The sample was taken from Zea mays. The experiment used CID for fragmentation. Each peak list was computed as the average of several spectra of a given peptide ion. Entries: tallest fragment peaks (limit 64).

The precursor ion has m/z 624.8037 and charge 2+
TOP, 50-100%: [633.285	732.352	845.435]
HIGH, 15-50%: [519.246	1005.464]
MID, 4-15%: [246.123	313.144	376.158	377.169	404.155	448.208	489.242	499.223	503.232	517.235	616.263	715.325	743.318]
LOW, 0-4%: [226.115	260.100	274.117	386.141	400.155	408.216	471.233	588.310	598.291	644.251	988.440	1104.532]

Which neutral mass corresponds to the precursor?
1247.593 Da = 2 × (m/z − 1.00728).

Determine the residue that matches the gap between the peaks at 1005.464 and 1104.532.
Taking the difference yields 99.068, in agreement with valine (V), residue mass 99.068.

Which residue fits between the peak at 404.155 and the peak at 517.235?
The observed gap, 113.080, agrees with the residue mass of leucine or isoleucine (L/I), 113.084.

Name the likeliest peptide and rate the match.
1. GSVC(cam)IVNAASDR (prob. 0.99)

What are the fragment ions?
377.169 = y(3)+ | 448.208 = y(4)+ | 519.246 = y(5)+ | 633.285 = y(6)+ | 732.352 = y(7)+ | 845.435 = y(8)+ | 1005.464 = y(9)+ | 503.232 = y(9)++ | 1104.532 = y(10)+ | 404.155 = b(4)+ | 517.235 = b(5)+ | 616.263 = y(6)-NH3+ | 715.325 = y(7)-NH3+ | 988.440 = y(9)-NH3+ | 226.115 = b(3)-H2O+ | 386.141 = b(4)-H2O+ | 499.223 = b(5)-H2O+ | 598.291 = b(6)-H2O+ | 376.158 = a(4)+ | 489.242 = a(5)+ | 246.123 = internal-C(cam)I-CO | 260.100 = internal-VC(cam) | 274.117 = internal-C(cam)I